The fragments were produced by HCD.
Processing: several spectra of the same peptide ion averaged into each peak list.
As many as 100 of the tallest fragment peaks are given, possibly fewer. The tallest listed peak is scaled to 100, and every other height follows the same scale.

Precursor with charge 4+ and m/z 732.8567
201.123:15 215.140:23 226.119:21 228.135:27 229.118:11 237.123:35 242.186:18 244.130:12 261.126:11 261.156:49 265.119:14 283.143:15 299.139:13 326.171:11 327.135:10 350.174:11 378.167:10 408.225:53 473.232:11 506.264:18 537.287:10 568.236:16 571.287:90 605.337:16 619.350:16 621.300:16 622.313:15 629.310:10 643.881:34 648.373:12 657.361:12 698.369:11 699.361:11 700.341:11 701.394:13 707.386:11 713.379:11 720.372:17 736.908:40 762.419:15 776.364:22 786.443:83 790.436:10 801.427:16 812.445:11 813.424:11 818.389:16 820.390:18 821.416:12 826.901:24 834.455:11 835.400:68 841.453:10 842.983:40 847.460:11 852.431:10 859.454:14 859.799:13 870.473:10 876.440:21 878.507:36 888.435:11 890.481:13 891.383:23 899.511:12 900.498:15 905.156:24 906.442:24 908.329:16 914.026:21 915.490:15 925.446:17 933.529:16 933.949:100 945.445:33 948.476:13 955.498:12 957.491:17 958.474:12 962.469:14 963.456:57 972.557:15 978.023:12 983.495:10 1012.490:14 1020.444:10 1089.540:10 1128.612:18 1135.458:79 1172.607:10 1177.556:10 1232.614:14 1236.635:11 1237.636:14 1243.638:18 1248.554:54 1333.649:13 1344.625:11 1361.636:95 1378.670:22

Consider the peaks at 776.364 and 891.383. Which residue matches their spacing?
The gap comes to 115.019. The residue that fits is aspartate (D), residue mass 115.027.

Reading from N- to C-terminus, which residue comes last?
K, that is, lysine.

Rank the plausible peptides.
* NLGRGYDDEDILKYVDVGATYYFNK (near certain)

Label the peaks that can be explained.
201.12 → int. DI-CO
228.14 → b2
229.12 → int. DI
237.12 → int. TY-CO
242.19 → int. LK
244.13 → y2-NH3
261.16 → y2
265.12 → int. TY
299.14 → int. YY-CO
327.14 → int. YY
378.17 → int. YVD
408.23 → y3
473.23 → y8-H2O++
506.26 → int. KYVD
568.24 → b10++
571.29 → y4
776.36 → b7
818.39 → y6-NH3
826.90 → b14++
835.40 → y6
876.44 → b15++
888.44 → y7-H2O
891.38 → b8
906.44 → y7
925.45 → b16-NH3++
933.95 → b16++
945.45 → y8-H2O
963.46 → y8
983.50 → b17++
1020.44 → b9
1089.54 → b20-NH3++
1135.46 → b10
1177.56 → y10
1248.55 → b11
1333.65 → a12
1344.63 → b12-NH3
1361.64 → b12

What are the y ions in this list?
y2, y3, y4, y6, y7, y8 and y10.

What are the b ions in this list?
b2, b7, b8, b9, b10, b11, b12, b14, b15, b16 and b17.

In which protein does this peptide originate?
Outer membrane porin C (ompC, P06996), residues 305 to 329.